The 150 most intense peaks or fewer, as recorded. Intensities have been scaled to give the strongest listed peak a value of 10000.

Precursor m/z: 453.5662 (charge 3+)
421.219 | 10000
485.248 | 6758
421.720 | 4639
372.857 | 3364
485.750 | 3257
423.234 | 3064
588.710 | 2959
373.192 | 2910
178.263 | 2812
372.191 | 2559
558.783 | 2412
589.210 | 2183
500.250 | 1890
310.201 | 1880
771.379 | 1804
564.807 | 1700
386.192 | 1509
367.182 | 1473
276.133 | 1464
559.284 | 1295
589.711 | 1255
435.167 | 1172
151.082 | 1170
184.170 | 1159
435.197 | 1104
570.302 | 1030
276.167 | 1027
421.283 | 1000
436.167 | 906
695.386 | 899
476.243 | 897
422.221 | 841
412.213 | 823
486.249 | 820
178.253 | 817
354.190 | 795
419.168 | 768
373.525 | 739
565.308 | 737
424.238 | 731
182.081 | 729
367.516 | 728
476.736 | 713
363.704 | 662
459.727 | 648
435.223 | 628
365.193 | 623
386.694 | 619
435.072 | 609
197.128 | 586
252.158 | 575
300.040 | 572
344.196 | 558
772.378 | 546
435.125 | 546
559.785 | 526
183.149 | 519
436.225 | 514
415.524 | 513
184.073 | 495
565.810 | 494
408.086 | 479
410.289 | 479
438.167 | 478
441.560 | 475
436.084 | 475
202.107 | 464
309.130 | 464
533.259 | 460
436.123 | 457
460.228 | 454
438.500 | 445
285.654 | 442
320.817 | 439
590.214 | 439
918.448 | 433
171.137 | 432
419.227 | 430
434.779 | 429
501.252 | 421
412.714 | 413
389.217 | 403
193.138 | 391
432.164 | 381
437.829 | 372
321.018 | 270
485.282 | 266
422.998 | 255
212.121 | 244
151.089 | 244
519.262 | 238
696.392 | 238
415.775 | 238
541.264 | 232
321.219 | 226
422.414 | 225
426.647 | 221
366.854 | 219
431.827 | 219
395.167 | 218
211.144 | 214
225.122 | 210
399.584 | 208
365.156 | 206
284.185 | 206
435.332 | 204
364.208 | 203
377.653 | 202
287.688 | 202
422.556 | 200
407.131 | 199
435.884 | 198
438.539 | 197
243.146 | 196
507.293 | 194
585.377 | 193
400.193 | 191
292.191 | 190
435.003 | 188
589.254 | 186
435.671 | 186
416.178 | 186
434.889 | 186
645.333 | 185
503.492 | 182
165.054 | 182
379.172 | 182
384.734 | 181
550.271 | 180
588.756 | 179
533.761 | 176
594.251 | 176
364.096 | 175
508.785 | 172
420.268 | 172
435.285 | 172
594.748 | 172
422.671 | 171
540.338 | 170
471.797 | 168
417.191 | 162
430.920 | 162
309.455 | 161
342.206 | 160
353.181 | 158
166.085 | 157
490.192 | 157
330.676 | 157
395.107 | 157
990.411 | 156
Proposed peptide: ELFQDRFFTR - 99%
Mods: none
Elemental formula: C63H91N17O17
Explained intensity: 54%
Bonds covered: 7 of 9
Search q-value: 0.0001
From protein: Clusterin (CLU, P10909)
Position in protein: 189-198
Species: Homo sapiens
Precursor neutral mass: 1357.677 Da
Order taken from the database: E1-L2, T9-R10
Peak labels: y3^2+ (212.121), b2-H2O (225.122), internal FQ (276.133), y2 (276.167), y4^2+ (285.654), y5^2+ (363.704), y5^2+ 13C (364.208), b3-H2O (372.191), y8^3+ (372.857), y8^3+ 13C (373.192), y8^3+ 13C2 (373.525), b6-H2O^2+ (386.192), b6-H2O^2+ 13C (386.694), internal LFQ (389.217), internal QDR (400.193), y6-H2O^2+ (412.213), y6-H2O^2+ 13C (412.714), y6^2+ (421.219), y6^2+ 13C (421.720), y6^2+ 13C2 (422.221), y3 (423.234), y3 13C (424.238), b7-H2O^2+ (459.727), b7-H2O^2+ 13C (460.228), y7-H2O^2+ (476.243), y7-NH3^2+ (476.736), y7^2+ (485.248), y7^2+ 13C (485.750), y7^2+ 13C2 (486.249), b4-H2O (500.250), b4-H2O 13C (501.252), b8-H2O^2+ (533.259), b8-H2O^2+ 13C (533.761), y8-NH3^2+ (550.271), y8^2+ (558.783), y8^2+ 13C (559.284), y8^2+ 13C2 (559.785), y4 (570.302), b6-H2O (771.379), b6-H2O 13C (772.378), b7-H2O (918.448)

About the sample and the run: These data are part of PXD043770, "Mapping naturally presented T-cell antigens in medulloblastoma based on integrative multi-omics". Sampled organism(s): Homo sapiens. Recorded for this sample: material: brain tumor tissue; clinical group: medulloblastoma; extract: HLA class I immunoprecipitation (W6/32). No digest: the peptides were measured without adding a protease. Fragmentation was carried out by CID, with Orbitrap Fusion Lumos as the instrument.